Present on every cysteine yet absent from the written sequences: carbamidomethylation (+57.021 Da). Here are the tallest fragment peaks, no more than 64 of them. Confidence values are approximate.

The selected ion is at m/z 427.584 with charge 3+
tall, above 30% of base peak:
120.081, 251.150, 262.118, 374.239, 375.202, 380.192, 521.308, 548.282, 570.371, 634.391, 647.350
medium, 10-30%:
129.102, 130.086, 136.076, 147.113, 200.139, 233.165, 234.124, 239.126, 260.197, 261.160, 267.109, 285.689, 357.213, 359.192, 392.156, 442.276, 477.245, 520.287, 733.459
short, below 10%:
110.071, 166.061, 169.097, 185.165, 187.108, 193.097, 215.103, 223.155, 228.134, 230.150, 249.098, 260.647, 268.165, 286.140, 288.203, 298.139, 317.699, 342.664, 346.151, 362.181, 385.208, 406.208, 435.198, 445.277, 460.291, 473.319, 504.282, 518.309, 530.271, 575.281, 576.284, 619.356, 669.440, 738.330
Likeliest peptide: LHEPAVLFNLK
Conf.: very high, 99%
Runners-up: none in contention
Formula: C61H97N15O15; Share of listed intensity explained: 79%; Observed mass: 1279.730 Da; Order not shown by the fragments: L1-H2
Peaks accounted for:
380.192  b3
521.308  y4
634.391  y5
548.282  b5
120.081  immonium F
251.150  b2
262.118  FN internal
375.202  LFN internal
647.350  b6
374.239  y3
260.197  y2
129.102  y1-H2O
147.113  y1
477.245  b4
261.160  y4++
357.213  y3-NH3
234.124  FN-CO internal
267.109  HE internal
200.139  NL-CO internal
733.459  y6
520.287  a5
239.126  b4++
130.086  y1-NH3
110.071  immonium H
619.356  a6
223.155  a2
228.134  NL internal
530.271  b5-H2O
169.097  PA internal
435.198  HEPA internal
298.139  EPA internal
504.282  y4-NH3
317.699  y5++
268.165  PAV internal
362.181  b3-H2O
249.098  HE-H2O internal

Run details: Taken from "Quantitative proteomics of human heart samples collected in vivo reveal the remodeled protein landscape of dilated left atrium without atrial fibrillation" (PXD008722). Taxon: Homo sapiens. Experimental condition: material: right atrium biopsy; clinical group: mitral valve regurgitation; fraction: 5. The digestion used trypsin. For these measurements the instrument was Q Exactive and fragmentation was done by HCD.